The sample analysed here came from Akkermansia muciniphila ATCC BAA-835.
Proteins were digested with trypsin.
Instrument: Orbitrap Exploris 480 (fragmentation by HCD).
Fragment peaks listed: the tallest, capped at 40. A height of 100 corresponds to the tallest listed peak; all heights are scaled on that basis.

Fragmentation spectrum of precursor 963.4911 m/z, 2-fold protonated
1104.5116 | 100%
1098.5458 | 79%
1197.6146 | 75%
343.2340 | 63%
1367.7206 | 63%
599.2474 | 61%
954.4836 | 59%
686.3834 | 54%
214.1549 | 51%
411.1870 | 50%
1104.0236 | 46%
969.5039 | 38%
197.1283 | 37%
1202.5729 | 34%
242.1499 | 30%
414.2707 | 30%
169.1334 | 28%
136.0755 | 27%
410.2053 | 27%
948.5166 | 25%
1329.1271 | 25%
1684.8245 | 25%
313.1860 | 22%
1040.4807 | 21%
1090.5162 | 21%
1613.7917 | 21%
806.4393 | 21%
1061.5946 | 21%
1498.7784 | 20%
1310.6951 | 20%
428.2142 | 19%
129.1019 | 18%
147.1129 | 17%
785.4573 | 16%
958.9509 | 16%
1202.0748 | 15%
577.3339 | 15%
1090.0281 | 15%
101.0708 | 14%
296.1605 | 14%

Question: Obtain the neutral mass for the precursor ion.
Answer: 1924.968 Da = 2 × (m/z − 1.00728).

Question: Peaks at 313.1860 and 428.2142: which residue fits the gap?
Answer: Subtraction gives 115.0282, which matches the residue mass of aspartate (D) (115.0269).

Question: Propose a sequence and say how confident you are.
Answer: QLADMGLVEYTQYAPVK 99%

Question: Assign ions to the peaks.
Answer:
y_9	1098.5458
y_10	1197.6146
y_3	343.2340
y_12	1367.7206
b_6-NH3	599.2474
prec-H2O++	954.4836
a_2	214.1549
b_4-NH3	411.1870
y_8	969.5039
internal PV	197.1283
b_2	242.1499
y_4	414.2707
internal PV-CO	169.1334
imm Y	136.0755
b_4-H2O	410.2053
y_15	1684.8245
b_3	313.1860
y_14	1613.7917
y_7	806.4393
y_11	1310.6951
b_4	428.2142
y_1-H2O	129.1019
y_1	147.1129
y_5	577.3339
a_1	101.0708
b_3-NH3	296.1605

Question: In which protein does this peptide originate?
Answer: Transcriptional regulator MntR (Amuc_0246, B2UME0), residues 47 to 63.